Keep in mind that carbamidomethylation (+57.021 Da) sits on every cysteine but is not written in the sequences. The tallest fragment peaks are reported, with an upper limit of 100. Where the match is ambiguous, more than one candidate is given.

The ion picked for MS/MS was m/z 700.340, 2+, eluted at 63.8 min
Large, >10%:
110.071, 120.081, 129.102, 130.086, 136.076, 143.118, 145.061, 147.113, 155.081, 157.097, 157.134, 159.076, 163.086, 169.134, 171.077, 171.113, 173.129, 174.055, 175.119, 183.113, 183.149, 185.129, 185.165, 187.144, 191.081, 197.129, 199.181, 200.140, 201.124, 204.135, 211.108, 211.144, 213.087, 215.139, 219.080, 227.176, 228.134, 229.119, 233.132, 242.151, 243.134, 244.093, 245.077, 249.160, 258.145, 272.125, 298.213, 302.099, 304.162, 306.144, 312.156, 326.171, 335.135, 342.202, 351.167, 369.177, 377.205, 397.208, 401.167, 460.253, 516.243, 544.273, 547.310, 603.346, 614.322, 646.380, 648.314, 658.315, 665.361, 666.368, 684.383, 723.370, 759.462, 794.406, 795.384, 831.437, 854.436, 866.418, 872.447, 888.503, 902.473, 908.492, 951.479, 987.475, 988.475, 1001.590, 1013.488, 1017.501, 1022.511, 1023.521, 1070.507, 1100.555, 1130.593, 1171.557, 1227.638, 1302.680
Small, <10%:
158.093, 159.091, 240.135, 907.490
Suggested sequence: EVTGFAFGMGVER
Confidence in the match: 99%
Other contenders: none found
PTMs: none
Calculated monoisotopic mass: 1398.6602 Da
Intensity explained: 29%
Cleavages seen: 9 of 12
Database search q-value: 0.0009
Taxon: Dehalobacter restrictus
Annotated peaks: immonium F (120.081); y1-NH3 (158.093); y1 (175.119); a2 (201.124); b2-H2O (211.108); b2 (229.119); int(VTG-H2O) (240.135); int(VTG) (258.145); y2 (304.162); int(TGF) (306.144); b3-H2O (312.156); b4-H2O (369.177); y4 (460.253); b5-H2O (516.243); y6 (648.314); y7 (795.384); y8 (866.418); y9 (1013.488); y10 (1070.507); y11 (1171.557)
Probably mixed in: DMQDIEFTIER [z=2] - y5 (665.361); y6 (794.406); y7 (907.490); y8 (1022.511)

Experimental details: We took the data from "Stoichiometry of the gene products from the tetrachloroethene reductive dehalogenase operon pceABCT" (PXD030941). Sample species: Dehalobacter restrictus. The peptides result from digestion with trypsin. The instrument was Orbitrap Exploris 480, and the fragmentation method was HCD.